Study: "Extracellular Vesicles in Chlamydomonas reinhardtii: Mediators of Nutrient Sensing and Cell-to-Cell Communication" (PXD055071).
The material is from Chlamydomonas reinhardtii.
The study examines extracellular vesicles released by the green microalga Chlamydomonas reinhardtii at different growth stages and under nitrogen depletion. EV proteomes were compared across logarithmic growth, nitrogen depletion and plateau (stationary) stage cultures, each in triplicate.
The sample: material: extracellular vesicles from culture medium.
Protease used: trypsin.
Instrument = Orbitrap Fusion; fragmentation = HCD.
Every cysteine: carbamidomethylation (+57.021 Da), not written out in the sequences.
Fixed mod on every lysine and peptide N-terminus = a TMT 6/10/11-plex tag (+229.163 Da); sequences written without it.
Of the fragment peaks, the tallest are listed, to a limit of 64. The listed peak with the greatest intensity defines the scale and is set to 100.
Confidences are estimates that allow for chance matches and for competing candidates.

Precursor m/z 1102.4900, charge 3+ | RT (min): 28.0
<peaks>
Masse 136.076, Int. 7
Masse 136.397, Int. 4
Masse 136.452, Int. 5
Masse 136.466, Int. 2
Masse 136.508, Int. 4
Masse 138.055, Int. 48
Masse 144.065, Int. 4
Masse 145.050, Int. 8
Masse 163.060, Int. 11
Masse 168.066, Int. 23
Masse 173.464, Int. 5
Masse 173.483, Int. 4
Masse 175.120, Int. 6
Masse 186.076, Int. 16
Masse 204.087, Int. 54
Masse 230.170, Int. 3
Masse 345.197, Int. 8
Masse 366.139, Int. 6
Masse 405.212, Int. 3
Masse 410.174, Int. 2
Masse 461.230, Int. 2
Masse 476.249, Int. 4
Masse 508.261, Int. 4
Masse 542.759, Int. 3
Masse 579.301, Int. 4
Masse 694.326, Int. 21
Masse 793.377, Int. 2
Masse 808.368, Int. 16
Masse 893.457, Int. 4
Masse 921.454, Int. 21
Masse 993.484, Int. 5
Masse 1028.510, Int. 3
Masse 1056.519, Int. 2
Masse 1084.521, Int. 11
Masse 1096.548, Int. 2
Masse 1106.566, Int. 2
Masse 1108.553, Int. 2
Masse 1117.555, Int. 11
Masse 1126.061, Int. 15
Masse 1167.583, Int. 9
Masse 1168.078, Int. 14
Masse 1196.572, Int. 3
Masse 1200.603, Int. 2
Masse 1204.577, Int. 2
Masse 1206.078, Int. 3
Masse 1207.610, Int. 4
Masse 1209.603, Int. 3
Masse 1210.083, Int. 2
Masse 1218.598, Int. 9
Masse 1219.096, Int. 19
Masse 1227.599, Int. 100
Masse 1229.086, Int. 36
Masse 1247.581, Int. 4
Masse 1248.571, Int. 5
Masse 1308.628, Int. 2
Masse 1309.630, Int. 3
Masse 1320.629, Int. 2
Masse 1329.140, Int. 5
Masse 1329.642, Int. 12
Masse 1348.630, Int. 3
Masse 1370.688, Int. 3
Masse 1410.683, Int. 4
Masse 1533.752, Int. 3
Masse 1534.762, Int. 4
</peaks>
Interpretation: DYADNIYYTLSLN(+1054.37)ATER (confidence 0.90)
PTMs: an N-glycan of composition HexNAc2Hex4 on N13
Molecular formula: C137[13C]4H218N25[15N]O64
Monoisotopic mass: 3304.4708 Da
Explained intensity: 66%
Source protein: Cell wall glycoprotein GP2 (gp2, A1KR25)
Protein positions: 96-112
Protein's organism: Chlamydomonas reinhardtii
Residues whose order the peaks leave open: L10-N13, T15-E16
What each peak is:
<peaks>
Masse 136.076, Int. 7 Y immonium
Masse 136.397, Int. 4 ?
Masse 136.452, Int. 5 ?
Masse 136.466, Int. 2 ?
Masse 136.508, Int. 4 ?
Masse 138.055, Int. 48 HexNAc fragment
Masse 144.065, Int. 4 HexNAc fragment
Masse 145.050, Int. 8 ?
Masse 163.060, Int. 11 ?
Masse 168.066, Int. 23 HexNAc-2H2O
Masse 173.464, Int. 5 ?
Masse 173.483, Int. 4 ?
Masse 175.120, Int. 6 y1
Masse 186.076, Int. 16 HexNAc-H2O
Masse 204.087, Int. 54 HexNAc
Masse 230.170, Int. 3 whole tag
Masse 345.197, Int. 8 b1
Masse 366.139, Int. 6 HexHexNAc
Masse 405.212, Int. 3 y3
Masse 410.174, Int. 2 ?
Masse 461.230, Int. 2 ?
Masse 476.249, Int. 4 y4
Masse 508.261, Int. 4 b2
Masse 542.759, Int. 3 ?
Masse 579.301, Int. 4 b3
Masse 694.326, Int. 21 b4
Masse 793.377, Int. 2 ?
Masse 808.368, Int. 16 b5
Masse 893.457, Int. 4 a6
Masse 921.454, Int. 21 b6
Masse 993.484, Int. 5 ?
Masse 1028.510, Int. 3 ?
Masse 1056.519, Int. 2 a7
Masse 1084.521, Int. 11 b7
Masse 1096.548, Int. 2 ?
Masse 1106.566, Int. 2 ?
Masse 1108.553, Int. 2 ?
Masse 1117.555, Int. 11 ?
Masse 1126.061, Int. 15 Y0++
Masse 1167.583, Int. 9 ?
Masse 1168.078, Int. 14 ?
Masse 1196.572, Int. 3 ?
Masse 1200.603, Int. 2 ?
Masse 1204.577, Int. 2 ?
Masse 1206.078, Int. 3 ?
Masse 1207.610, Int. 4 ?
Masse 1209.603, Int. 3 ?
Masse 1210.083, Int. 2 ?
Masse 1218.598, Int. 9 ?
Masse 1219.096, Int. 19 ?
Masse 1227.599, Int. 100 Y1++
Masse 1229.086, Int. 36 ?
Masse 1247.581, Int. 4 b8
Masse 1248.571, Int. 5 ?
Masse 1308.628, Int. 2 ?
Masse 1309.630, Int. 3 ?
Masse 1320.629, Int. 2 a9
Masse 1329.140, Int. 5 Y2++
Masse 1329.642, Int. 12 Y2++ iso1
Masse 1348.630, Int. 3 b9
Masse 1370.688, Int. 3 ?
Masse 1410.683, Int. 4 ?
Masse 1533.752, Int. 3 ?
Masse 1534.762, Int. 4 ?
</peaks>